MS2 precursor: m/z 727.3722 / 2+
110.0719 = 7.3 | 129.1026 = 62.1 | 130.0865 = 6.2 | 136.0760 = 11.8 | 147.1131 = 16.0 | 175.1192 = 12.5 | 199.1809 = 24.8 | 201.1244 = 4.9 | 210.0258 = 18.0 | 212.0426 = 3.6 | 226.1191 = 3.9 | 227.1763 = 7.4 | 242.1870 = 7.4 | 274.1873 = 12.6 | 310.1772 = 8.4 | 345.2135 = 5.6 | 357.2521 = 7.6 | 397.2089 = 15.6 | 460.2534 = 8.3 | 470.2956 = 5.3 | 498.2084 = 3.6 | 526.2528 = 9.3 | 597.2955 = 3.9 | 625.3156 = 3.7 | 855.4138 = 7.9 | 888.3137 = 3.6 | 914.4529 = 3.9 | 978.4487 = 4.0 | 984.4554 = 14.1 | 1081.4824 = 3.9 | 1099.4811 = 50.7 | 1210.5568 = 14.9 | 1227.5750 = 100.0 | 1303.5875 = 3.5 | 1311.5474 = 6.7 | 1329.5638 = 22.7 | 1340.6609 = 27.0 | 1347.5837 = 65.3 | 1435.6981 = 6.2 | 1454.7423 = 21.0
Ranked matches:
  ILKDEETVESYK, 0.99
Modifications: none; Calculated mass: 1452.7348 Da; Matched intensity: 64%; Bonds covered: 10 of 11; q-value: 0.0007; Stretches of unproven order: E6-T7
Marked peaks: {"147.11": "y1", "310.18": "y2", "397.21": "y3", "526.25": "y4", "625.32": "y5", "855.41": "y7", "984.46": "y8", "1099.48": "y9", "1227.58": "y10", "1340.66": "y11", "227.18": "b2", "470.30": "b4", "129.10": "y1-H2O", "130.09": "y1-NH3", "1210.56": "y10-NH3", "199.18": "a2", "201.12": "internal TV", "242.19": "internal LK", "136.08": "Imm-Y"}

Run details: Sample from Sordaria macrospora. The sample: material: mycelium; medium: Sordaria Westergaard's medium with 50 nM biotin and 40 mg/L arginine; time: 4 days growth; treatment: biotin boost 10 µM, 30 min; extract: biotin affinity purification (Strep-Tactin). Digestion: trypsin. Tandem mass spectra were obtained on Q Exactive HF. Charge deconvolution was applied to those fragments whose charge was readable.